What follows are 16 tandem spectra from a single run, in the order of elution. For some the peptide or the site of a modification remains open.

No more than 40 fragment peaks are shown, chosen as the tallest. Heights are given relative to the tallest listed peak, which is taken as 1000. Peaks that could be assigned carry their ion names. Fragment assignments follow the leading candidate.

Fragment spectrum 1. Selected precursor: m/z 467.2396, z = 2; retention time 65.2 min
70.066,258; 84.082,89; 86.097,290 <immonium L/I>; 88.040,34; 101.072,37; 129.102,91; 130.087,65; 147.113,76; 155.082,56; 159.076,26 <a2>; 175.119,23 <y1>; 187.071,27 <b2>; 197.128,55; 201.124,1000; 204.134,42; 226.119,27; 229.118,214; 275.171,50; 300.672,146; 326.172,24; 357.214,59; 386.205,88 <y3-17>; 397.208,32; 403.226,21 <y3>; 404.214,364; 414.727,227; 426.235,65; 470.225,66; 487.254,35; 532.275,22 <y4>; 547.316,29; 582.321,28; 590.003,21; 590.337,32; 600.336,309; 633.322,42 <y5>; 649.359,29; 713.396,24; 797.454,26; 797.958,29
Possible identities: {"GEITEVER with an M+1 precursor": "favoured, 80%", "none of these": "outside chance, 20%"}

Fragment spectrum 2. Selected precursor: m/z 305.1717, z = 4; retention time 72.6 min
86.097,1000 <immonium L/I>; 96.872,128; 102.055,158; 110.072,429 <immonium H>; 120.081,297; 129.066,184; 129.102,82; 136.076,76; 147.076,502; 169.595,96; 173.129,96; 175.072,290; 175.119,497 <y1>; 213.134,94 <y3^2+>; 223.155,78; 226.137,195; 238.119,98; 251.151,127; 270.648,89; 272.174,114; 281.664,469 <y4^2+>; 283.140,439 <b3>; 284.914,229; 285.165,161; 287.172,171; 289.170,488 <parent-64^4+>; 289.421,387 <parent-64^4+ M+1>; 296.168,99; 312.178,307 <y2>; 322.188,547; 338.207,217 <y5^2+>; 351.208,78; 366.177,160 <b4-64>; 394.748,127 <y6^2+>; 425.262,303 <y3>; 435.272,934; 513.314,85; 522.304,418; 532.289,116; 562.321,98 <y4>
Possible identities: {"KN[-17.0265]GM[+15.9949]LLHIHR": "favoured, 65%", "none of these": "outside chance, 35%"}

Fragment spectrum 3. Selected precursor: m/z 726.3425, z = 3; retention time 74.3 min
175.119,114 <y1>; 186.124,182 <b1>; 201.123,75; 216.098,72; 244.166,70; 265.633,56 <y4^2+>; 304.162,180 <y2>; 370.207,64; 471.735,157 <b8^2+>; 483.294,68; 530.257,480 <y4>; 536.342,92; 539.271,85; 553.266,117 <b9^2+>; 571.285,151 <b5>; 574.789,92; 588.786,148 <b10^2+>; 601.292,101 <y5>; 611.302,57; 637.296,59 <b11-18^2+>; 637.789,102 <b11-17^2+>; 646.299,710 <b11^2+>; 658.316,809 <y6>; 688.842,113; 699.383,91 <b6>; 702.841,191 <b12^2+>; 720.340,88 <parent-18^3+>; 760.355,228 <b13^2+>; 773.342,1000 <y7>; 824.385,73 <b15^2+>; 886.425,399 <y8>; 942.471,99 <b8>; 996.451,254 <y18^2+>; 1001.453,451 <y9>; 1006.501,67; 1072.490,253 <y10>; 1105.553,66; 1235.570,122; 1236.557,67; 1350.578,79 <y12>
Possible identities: {"[+57.0215]-KGQAEKQDYADIDGAPEER": "favoured, 70%", "K[+57.0215]GQAEKQDYADIDGAPEER": "outside chance, 5%", "none of these": "outside chance, 25%"}
Localization is not certain.

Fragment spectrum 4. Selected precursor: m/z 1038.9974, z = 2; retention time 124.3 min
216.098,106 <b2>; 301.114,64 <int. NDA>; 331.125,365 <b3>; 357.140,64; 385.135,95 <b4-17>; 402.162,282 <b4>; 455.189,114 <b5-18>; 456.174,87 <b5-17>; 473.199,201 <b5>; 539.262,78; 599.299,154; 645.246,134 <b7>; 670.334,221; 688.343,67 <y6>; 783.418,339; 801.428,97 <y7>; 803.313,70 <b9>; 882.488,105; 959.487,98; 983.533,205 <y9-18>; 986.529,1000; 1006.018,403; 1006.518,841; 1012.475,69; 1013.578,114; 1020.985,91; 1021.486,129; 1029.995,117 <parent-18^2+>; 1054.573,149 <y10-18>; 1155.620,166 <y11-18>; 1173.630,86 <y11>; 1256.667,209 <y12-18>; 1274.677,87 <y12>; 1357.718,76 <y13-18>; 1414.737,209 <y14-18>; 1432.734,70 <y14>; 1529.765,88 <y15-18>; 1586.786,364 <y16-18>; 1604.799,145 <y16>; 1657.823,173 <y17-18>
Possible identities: {"TNDAAGDGTTTATVLAHAM[+31.9898]VK": "uncertain, 40%", "none of these": "uncertain, 60%"}

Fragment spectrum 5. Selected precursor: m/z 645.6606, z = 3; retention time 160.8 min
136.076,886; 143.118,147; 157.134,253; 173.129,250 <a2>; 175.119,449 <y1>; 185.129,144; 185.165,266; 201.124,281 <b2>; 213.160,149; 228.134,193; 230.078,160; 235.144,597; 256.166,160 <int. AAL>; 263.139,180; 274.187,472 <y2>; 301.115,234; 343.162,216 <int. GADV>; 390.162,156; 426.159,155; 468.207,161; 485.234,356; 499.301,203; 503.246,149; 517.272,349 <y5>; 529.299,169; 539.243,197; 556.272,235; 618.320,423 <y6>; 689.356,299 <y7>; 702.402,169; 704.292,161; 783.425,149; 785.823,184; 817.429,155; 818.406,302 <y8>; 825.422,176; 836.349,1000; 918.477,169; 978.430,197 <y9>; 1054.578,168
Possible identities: {"ISSINSVAALC[+57.0215]EATGADVR with an M+1 precursor": "probable, 90%"}

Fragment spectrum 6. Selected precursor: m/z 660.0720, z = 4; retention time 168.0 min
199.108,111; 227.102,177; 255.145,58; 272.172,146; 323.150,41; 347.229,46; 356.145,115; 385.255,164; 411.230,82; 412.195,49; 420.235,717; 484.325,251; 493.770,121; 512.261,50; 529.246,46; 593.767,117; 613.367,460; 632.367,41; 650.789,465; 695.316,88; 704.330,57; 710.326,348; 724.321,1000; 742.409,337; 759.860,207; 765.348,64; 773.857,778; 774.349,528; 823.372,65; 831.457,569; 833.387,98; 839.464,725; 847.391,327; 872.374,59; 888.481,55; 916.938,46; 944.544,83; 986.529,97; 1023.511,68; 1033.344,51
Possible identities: unidentified

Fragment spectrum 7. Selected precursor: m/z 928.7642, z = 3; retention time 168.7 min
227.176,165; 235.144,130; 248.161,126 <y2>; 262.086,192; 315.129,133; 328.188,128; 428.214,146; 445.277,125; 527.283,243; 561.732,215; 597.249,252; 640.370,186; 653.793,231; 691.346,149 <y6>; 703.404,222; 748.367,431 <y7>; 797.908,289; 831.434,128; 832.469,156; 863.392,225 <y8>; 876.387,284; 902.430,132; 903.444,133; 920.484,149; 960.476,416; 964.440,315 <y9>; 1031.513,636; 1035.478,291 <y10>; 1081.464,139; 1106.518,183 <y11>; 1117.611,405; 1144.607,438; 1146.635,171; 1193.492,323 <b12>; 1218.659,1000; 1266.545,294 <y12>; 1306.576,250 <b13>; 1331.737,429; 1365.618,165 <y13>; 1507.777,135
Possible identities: {"NMITGAAQM[+31.9898]DGAILVC[+57.0215]AATDGPM[+15.9949]AQTK": "outside chance, 20%", "NM[+31.9898]ITGAAQMDGAILVC[+57.0215]AATDGPM[+15.9949]AQTK": "outside chance, 15%", "none of these": "favoured, 65%"}
Localization is not certain.

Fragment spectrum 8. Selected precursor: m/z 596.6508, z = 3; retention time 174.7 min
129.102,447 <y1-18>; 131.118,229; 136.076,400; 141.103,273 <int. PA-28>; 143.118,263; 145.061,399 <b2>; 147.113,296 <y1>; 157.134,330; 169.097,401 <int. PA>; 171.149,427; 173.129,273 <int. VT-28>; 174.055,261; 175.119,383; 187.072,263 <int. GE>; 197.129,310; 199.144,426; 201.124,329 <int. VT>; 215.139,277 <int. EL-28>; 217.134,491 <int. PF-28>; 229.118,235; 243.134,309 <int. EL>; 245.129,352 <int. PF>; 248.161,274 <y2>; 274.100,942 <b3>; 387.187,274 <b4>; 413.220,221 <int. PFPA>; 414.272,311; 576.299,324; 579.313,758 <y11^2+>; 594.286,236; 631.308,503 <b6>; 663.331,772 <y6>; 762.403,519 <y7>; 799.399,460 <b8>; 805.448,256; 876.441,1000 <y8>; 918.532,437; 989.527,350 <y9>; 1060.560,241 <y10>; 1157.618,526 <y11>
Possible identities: {"SGELPFPAINVNDSVTK": "probable, 90%"}

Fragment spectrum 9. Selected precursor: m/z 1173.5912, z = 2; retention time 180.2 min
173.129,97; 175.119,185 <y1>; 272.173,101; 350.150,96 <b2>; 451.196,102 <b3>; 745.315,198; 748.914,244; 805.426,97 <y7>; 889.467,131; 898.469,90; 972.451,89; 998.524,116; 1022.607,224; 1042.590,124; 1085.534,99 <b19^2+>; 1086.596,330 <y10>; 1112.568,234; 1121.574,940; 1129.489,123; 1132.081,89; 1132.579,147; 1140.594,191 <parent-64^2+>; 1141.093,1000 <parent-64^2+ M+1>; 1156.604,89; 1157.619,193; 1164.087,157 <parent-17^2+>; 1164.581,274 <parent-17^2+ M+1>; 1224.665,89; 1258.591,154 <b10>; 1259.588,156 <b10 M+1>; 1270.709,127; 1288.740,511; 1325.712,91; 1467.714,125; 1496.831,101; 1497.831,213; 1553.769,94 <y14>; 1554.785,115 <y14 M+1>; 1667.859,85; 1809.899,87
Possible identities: {"YWTVQLNDTHPAIAVAELM[+15.9949]R with an M+2 precursor": "uncertain, 55%", "YWTVQ[+0.9840]LNDTHPAIAVAELM[+15.9949]R with an M+1 precursor": "outside chance, 10%", "YWTVQLN[+0.9840]DTHPAIAVAELM[+15.9949]R with an M+1 precursor": "outside chance, 5%", "none of these": "outside chance, 30%"}
The 1 Da shift has two readings: isotope or deamidation.

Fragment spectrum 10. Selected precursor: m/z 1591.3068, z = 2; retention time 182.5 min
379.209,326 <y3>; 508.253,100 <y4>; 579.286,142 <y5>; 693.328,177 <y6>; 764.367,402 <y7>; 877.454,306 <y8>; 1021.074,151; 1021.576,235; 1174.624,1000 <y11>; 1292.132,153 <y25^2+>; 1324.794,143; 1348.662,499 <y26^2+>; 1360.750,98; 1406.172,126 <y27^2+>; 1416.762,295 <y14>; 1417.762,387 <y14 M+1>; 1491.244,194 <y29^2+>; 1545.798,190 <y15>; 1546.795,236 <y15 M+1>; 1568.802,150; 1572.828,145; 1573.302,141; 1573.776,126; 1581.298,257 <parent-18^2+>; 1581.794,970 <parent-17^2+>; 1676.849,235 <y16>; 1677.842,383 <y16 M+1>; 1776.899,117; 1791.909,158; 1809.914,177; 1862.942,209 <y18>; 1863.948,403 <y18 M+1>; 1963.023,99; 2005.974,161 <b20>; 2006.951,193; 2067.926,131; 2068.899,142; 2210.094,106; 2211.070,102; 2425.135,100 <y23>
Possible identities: {"VVGIDLGTTN[+0.9840]SC[+57.0215]VSVMEGGKPTVIANAEGFR with an M+2 precursor": "favoured, 80%", "VVGIDLGTTNSC[+57.0215]VSVMEGGKPTVIANAEGFR with an M+3 precursor": "outside chance, 5%"}
The 1 Da shift has two readings: isotope or deamidation.

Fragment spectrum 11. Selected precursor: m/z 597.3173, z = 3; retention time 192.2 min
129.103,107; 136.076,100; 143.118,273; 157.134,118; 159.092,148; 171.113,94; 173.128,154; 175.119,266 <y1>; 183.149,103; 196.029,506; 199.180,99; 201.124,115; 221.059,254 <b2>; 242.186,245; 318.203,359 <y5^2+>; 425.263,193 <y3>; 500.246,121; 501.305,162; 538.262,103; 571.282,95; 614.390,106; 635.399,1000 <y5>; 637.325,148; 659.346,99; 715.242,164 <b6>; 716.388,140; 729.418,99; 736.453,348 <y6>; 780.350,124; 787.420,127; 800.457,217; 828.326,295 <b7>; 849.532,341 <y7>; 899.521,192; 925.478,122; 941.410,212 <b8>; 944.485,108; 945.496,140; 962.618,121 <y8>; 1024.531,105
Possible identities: {"M[+31.9898]GFAM[+15.9949]ELILTPIIHR": "probable, 90%"}

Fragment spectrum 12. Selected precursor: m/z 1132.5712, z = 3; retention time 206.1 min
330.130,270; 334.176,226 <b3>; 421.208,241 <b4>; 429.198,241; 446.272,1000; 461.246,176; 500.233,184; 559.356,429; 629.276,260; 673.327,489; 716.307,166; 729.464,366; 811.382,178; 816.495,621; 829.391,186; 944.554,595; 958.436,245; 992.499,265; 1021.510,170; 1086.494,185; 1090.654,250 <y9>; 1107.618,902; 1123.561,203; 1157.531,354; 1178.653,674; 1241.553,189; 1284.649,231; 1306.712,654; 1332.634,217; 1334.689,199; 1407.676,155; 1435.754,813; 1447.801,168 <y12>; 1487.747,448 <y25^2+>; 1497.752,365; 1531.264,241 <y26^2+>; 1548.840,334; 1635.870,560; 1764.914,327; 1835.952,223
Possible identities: {"GYISPYFATDTERM[+15.9949]EAVLDEPYILLTDKK with an M+1 precursor": "uncertain, 55%", "none of these": "uncertain, 45%"}

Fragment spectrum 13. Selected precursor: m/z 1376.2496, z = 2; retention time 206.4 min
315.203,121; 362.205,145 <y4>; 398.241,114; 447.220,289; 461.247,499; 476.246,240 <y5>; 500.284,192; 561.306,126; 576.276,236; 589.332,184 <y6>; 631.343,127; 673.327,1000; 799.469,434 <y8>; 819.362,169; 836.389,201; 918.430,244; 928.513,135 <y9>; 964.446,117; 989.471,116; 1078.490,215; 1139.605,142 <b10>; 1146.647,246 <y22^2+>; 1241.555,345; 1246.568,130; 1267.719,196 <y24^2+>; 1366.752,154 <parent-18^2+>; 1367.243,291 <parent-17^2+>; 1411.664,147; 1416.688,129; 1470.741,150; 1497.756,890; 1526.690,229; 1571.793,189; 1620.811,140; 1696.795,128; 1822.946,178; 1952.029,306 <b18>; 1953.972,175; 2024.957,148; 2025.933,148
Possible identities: {"TDELPNVTLRPGMTLAIEPILNAGSK with an M+1 precursor": "probable, 90%"}

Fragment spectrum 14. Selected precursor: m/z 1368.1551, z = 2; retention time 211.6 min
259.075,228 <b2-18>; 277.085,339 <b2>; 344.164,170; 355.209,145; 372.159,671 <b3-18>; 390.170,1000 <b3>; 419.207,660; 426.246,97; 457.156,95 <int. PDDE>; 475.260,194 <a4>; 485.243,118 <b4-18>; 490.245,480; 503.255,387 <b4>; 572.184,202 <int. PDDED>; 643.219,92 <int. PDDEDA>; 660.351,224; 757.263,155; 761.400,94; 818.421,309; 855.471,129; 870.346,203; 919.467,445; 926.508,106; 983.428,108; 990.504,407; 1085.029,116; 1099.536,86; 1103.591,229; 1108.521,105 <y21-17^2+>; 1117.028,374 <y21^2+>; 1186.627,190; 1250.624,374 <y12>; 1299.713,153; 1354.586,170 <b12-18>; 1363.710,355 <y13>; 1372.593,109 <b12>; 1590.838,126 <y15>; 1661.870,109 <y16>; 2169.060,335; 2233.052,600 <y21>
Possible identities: {"EM[+15.9949]LLPDDEDANIIM[+31.9898]LATGTGIAPMR": "outside chance, 20%", "EM[+15.9949]LLPDDEDANIIMLATGTGIAPM[+31.9898]R": "outside chance, 20%", "none of these": "uncertain, 60%"}
Localization is not certain.

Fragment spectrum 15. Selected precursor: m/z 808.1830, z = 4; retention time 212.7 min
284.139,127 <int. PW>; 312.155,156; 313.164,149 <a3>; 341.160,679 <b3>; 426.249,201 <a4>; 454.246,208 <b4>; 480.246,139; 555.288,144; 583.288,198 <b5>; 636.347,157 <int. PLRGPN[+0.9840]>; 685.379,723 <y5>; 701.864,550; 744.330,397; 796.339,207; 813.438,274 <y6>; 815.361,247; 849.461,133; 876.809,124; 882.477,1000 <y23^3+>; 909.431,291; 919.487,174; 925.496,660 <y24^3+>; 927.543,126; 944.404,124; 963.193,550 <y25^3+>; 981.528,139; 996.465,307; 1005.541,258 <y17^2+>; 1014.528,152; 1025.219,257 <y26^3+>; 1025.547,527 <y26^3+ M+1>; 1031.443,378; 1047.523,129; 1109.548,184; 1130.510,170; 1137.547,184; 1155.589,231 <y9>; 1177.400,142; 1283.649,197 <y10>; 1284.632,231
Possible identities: {"GPWLEPLRGPN[+0.9840]GLSLDKLQNDIQPWQVR with an M+2 precursor": "probable, 85%", "none of these": "outside chance, 15%"}

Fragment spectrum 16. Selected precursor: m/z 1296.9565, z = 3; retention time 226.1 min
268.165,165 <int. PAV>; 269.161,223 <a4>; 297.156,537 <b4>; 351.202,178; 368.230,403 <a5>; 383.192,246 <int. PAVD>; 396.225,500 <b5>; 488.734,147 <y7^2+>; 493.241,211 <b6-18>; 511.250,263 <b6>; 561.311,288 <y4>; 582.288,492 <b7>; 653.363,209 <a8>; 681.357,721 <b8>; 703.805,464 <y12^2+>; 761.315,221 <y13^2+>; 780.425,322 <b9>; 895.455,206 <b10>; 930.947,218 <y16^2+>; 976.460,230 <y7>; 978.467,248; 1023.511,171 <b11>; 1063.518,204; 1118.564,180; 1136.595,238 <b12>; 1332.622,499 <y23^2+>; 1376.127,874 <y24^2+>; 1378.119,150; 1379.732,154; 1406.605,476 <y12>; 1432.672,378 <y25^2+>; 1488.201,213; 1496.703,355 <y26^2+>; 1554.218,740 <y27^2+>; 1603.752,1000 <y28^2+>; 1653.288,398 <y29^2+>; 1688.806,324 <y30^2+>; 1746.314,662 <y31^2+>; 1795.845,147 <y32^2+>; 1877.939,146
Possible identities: {"AGPAVDAVVDQISPYLEEGDLLIDGGNSDYHDTERR with an M+2 precursor": "probable, 90%"}

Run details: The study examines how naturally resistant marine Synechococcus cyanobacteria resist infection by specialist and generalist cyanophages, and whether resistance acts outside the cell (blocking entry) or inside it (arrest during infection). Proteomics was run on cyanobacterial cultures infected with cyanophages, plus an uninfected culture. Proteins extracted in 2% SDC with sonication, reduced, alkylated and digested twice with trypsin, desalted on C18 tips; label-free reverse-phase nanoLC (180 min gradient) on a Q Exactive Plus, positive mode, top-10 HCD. The sample: organism: Synechococcus; treatment: cyanophage infection. Protein digestion was performed with trypsin. For these spectra the fragmentation method was HCD.